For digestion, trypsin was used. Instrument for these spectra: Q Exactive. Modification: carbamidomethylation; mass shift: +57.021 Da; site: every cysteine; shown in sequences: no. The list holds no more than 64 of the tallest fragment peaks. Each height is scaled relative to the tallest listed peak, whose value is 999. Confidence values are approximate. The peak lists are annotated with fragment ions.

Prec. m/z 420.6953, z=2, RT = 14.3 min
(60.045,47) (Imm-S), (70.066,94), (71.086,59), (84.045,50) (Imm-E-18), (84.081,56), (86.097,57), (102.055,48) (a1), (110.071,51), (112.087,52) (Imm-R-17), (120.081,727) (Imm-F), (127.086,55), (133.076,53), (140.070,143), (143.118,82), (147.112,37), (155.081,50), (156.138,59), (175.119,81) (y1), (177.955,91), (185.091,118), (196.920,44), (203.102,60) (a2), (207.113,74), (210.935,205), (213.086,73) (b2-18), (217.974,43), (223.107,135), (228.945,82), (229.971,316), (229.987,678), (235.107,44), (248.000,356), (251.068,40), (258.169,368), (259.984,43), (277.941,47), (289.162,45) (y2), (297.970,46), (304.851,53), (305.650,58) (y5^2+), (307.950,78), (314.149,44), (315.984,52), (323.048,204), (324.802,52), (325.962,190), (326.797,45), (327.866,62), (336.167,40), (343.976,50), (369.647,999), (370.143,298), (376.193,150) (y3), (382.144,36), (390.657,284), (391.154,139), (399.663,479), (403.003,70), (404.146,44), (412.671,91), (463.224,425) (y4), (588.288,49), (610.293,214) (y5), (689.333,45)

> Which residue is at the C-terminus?
R, that is, arginine.

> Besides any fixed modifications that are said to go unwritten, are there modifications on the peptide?
No, none to report.

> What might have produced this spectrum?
{"ETFSSNR": "confident"}

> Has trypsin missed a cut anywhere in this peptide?
Missed cleavages: none.

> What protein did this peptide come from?
Protein Z-dependent protease inhibitor (Serpina10, Q8R121), residues 154 to 160.